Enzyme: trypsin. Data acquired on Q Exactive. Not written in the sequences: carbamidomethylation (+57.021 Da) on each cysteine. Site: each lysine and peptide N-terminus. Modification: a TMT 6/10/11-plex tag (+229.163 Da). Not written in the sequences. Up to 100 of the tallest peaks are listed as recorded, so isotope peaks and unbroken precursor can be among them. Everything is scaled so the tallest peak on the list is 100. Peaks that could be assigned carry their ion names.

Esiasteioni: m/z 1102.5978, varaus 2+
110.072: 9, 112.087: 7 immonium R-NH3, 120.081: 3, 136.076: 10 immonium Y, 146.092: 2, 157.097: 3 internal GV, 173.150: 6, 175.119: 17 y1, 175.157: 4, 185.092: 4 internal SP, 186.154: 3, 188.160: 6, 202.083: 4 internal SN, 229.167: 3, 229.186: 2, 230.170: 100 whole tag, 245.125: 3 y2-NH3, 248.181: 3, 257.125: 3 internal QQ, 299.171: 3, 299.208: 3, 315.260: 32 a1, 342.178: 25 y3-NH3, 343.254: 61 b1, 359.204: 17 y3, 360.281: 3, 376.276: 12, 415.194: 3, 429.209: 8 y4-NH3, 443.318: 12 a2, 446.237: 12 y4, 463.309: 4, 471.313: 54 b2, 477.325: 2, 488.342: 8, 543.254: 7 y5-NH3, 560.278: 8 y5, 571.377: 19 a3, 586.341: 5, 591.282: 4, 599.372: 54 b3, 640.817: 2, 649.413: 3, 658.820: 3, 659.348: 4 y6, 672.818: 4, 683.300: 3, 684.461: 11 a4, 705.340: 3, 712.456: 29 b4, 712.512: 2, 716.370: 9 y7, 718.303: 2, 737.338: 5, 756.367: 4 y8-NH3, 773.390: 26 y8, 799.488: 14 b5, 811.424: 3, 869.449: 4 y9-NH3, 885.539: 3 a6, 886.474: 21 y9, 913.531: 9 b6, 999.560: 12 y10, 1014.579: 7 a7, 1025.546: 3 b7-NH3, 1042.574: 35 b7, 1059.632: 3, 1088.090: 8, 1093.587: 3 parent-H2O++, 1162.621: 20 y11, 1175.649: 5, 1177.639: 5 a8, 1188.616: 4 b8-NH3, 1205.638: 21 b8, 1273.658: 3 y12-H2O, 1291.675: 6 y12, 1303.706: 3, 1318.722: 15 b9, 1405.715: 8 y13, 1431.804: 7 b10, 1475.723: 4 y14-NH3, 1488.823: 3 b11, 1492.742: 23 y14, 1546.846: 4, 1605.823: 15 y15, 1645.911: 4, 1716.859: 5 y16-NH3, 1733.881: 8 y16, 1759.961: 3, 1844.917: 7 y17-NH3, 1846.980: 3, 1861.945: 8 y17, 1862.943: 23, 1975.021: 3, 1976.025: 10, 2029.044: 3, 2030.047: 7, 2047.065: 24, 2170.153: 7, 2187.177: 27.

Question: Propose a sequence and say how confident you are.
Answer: LQQLSNEYILGGVNSPSR
Estimated confidence: 0.99

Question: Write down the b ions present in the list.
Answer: b1, b2, b3, b4, b5, b6, b7, b8, b9, b10 and b11.

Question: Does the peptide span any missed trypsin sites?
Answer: No missed cleavages.

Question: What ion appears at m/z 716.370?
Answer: That peak, m/z 716.370, is y7: the last 7 residues (GVNSPSR), charge 1+.